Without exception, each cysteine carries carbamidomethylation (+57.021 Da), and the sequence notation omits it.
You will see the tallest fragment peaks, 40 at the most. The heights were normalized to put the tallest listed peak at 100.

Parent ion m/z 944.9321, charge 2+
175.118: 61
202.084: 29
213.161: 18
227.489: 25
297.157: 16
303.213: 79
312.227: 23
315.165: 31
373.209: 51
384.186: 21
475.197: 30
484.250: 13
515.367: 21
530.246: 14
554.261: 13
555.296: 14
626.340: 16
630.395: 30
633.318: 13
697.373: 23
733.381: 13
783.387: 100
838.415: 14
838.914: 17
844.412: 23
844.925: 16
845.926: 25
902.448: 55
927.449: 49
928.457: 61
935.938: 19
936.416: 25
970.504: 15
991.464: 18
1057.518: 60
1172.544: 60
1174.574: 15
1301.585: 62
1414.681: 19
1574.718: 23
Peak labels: 175.118 = y1 | 303.213 = y2 | 555.296 = y4 | 626.340 = y5 | 697.373 = y6 | 970.504 = y8 | 1057.518 = y9 | 1172.544 = y10 | 1301.585 = y11 | 1414.681 = y12 | 1574.718 = y13 | 844.412 = y14^2 | 202.084 = b2 | 315.165 = b3 | 475.197 = b4 | 297.157 = b3-H2O | 935.938 = parent-H2O^2 | 936.416 = parent-NH3^2
Best candidate: NSLCIEN[Deamidated]SCIAAHDKR (0.99)
Explained intensity: 49% | Source protein: Transforming growth factor-beta-induced protein ig-h3 (TGFBI, P55906) | Location: 470-485 | Taxon: Bos taurus | Precursor neutral mass: 1887.850 Da | Residues the ladder does not order: N1-S2, C9-I10, H13-D14

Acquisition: Origin (species): Bos taurus. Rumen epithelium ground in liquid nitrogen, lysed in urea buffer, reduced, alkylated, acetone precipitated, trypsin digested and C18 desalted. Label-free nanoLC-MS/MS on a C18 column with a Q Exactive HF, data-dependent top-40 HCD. Experimental condition: strain: Holstein; material: rumen epithelium. Digestion of the proteins employed trypsin. Mass spectrometer Q Exactive HF, fragmentation HCD.